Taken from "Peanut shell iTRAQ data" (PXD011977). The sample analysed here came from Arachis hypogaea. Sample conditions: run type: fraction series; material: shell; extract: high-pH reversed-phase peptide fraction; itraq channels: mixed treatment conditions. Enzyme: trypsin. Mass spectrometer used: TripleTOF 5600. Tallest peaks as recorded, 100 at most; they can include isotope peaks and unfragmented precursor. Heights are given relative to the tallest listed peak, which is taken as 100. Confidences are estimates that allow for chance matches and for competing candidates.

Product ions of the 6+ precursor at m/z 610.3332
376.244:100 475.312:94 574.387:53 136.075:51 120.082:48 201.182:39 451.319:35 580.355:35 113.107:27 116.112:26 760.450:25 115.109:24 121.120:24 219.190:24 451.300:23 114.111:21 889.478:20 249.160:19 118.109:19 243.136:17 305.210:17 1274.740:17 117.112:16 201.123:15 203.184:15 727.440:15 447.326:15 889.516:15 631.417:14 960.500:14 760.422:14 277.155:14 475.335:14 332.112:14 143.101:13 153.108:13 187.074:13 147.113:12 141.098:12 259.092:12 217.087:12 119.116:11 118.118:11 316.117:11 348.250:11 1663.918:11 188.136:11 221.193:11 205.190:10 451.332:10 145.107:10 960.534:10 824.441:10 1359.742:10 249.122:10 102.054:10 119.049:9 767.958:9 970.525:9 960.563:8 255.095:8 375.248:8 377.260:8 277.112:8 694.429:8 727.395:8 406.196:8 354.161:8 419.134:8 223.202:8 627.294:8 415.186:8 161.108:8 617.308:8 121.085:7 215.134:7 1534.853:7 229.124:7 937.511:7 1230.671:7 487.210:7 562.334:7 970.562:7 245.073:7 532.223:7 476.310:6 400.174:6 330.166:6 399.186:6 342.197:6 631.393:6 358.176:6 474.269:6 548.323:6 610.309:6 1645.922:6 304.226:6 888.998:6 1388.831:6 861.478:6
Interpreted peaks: y1 at 451.32 | y2 at 580.36 | y3 at 727.44 | y5 at 1274.74 | y6++ at 694.43 | y7++ at 767.96 | y10++ at 970.56 | b1 at 376.24 | b2 at 475.31 | b3 at 574.39 | b4 at 631.42 | b5 at 760.45 | b6 at 889.48 | b7 at 960.53 | y8-H2O at 1645.92 | a1 at 348.25 | a2 at 447.33 | internal LS at 201.12 | internal LE at 243.14 | internal LY-CO at 249.16 | internal EE at 259.09 | internal LY at 277.16 | internal YLE at 406.20 | internal DK(itraq8)FE at 824.44 | E immonium at 102.05 | Y immonium at 136.08 | tag reporter at 113.11 | tag reporter at 114.11 | tag reporter at 115.11 | tag reporter at 116.11 | tag reporter at 117.11 | tag reporter at 118.11 | tag reporter at 118.12 | tag reporter at 119.12 | tag reporter at 121.12
Proposed peptide: (itraq8)-AVVGEEALSSEDLLYLEFLDK(itraq8)FEK(itraq8) (99%)
Modifications: an iTRAQ 8-plex tag on the N-terminus, an iTRAQ 8-plex tag on K21 and an iTRAQ 8-plex tag on K24
Chemical formula: C147[13C]21H266N35[15N]3O51
Calculated mass: 3656.0005 Da
Intensity explained: 54%
Bond coverage: 14 of 23
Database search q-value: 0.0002
Source protein: Vacuolar proton pump subunit B (Ahy_B09g099705, A0A444XUM6)